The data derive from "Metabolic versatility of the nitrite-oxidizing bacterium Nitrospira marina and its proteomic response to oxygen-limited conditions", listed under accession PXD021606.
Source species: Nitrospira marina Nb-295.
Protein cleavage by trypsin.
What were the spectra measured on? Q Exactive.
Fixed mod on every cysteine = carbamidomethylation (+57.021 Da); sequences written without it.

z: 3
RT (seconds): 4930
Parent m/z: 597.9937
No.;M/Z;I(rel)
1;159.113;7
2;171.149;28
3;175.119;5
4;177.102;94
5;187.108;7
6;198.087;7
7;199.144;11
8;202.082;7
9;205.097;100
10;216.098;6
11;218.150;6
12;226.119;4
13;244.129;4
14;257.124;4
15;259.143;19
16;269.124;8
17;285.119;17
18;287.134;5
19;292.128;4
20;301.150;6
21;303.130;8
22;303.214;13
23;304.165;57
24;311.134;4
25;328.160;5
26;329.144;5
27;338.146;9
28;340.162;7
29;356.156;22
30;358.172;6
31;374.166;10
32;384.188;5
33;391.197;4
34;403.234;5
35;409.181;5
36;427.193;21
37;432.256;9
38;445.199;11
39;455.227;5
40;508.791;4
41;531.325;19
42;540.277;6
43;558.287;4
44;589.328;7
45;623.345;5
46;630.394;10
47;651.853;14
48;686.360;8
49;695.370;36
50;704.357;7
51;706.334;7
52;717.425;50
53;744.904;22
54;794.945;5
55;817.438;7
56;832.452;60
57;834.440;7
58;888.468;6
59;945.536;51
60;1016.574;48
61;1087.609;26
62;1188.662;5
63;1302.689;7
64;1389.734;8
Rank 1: GFVVSGGTAALDSVVERK
Certainty: 99%
Elemental formula: C78H130N22O26 | Explained intensity: 76% | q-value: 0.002 | Measured neutral mass: 1790.959 Da | Order not shown by the fragments: G1-F2, R17-K18
Peaks accounted for: 159.113 int(VS-CO) | 171.149 int(VV-CO) | 177.102 a2 | 187.108 int(VS) | 198.087 int(GGT-H2O) | 199.144 int(VV) | 202.082 int(SGG) | 205.097 b2 | 216.098 int(GGT) | 226.119 int(VSG-H2O) | 244.129 int(VSG) | 287.134 int(GGTA) | 301.150 int(VSGG) | 303.130 int(SGGT) | 303.214 y2 | 304.165 b3 | 403.234 b4 | 432.256 y3 | 508.791 y9^2+ | 531.325 y4 | 623.345 y12^2+ | 630.394 y5 | 651.853 y13^2+ | 686.360 y14-H2O^2+ | 695.370 y14^2+ | 717.425 y6 | 744.904 y15^2+ | 832.452 y7 | 945.536 y8 | 1016.574 y9 | 1087.609 y10 | 1188.662 y11 | 1302.689 y13 | 1389.734 y14